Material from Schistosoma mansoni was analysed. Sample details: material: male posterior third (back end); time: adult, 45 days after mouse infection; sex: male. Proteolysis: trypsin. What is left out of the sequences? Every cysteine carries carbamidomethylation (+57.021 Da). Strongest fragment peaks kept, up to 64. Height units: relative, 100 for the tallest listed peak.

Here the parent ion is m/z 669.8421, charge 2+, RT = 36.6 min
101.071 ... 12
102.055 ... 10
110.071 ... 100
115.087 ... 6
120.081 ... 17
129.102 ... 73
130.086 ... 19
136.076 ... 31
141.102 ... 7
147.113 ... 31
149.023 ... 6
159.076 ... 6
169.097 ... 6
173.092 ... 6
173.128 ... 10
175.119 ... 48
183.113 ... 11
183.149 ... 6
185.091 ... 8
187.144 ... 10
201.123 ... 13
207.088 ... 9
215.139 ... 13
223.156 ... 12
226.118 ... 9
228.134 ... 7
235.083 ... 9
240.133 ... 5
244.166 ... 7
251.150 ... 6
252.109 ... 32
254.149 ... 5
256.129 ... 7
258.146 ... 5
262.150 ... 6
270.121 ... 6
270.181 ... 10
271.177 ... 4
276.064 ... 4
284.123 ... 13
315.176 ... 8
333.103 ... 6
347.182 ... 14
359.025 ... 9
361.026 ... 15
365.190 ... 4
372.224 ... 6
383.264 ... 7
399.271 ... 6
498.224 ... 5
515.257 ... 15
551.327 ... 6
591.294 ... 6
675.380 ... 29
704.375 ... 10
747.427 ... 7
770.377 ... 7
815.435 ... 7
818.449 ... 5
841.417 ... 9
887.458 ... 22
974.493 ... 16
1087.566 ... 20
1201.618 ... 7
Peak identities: y(1) +R 175.119; y(7) 675.380; y(9) +PD 887.458; y(10) +S 974.493; y(11) +L 1087.566; y(12) +N 1201.618; b(2) +HN 252.109; b(3) +L 365.190; b(2)-NH3 235.083; b(3)-H2O 347.182; Imm-H 110.071
Interpretation: HNLSPDGTLTAGR
Probability: 0.99
Modified residues: none; Explained intensity: 35%; Bonds covered: 6 of 12; Precursor neutral mass: 1337.670 Da; Order not shown by the fragments: P5-D6, G7-G12